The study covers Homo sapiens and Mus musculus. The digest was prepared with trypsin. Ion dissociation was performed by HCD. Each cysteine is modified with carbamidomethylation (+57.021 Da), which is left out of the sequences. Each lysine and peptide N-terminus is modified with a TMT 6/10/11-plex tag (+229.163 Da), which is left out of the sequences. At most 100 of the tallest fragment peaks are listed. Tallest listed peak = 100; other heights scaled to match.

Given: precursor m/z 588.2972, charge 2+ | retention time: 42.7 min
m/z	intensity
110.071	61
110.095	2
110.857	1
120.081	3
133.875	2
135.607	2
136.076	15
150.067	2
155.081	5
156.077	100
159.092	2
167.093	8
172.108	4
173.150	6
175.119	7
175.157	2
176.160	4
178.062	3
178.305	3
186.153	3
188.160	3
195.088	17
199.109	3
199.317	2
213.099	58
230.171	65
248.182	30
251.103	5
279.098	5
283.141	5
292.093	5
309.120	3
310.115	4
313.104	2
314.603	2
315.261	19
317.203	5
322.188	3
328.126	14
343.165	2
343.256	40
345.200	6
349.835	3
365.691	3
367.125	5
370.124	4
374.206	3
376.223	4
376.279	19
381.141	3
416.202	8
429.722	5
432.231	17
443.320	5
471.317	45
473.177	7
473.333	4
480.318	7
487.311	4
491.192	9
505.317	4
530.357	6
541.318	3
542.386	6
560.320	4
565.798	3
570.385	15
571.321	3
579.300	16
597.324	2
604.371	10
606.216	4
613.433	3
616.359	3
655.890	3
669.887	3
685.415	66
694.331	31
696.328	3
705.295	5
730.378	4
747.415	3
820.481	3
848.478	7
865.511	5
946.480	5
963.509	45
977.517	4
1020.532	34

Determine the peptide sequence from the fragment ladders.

Neutral mass 1174.580 Da (precursor m/z 588.2972, 2+).

Take water plus a proton (19.018) as the start and read the y series from the C-terminus:
y1 156.077: +137.059 = H
y2 213.099: +57.022 = G
y3 328.126: +115.027 = D
y4 491.192: +163.066 = Y
y5 606.216: +115.024 = D
y6 705.295: +99.079 = V
MH+ minus the last y ion: 470.29 = possibly L/I + Q, after taking off the terminal +229.16

b ions: N-terminus first, starting mass one proton (1.007):
b1 343.256: +342.249 = L/I with the terminal +229.16
b2 471.317: +128.061 = Q
b3 570.385: +99.068 = V
b4 685.415: +115.030 = D
b5 848.478: +163.063 = Y
b6 963.509: +115.031 = D
b7 1020.532: +57.023 = G
MH+ less water exceeds the last b ion by 137.04, corresponding to H

The matched sequence, IQVDYDGH, has a theoretical mass of 1174.582 Da. Note that the steps do not separate L from I.

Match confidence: 0.99
Peak annotations:
110.071 → immonium H
136.076 → immonium Y
156.077 → y1
195.088 → y2-H2O
213.099 → y2
230.171 → tag ion
251.103 → internal DY-CO
279.098 → internal DY
310.115 → y3-H2O
315.261 → a1
328.126 → y3
343.165 → internal QVD
343.256 → b1
443.320 → a2
471.317 → b2
473.177 → y4-H2O
491.192 → y4
542.386 → a3
570.385 → b3
579.300 → prec-H2O^2
606.216 → y5
685.415 → b4
705.295 → y6
820.481 → a5
848.478 → b5
946.480 → b6-NH3
963.509 → b6
1020.532 → b7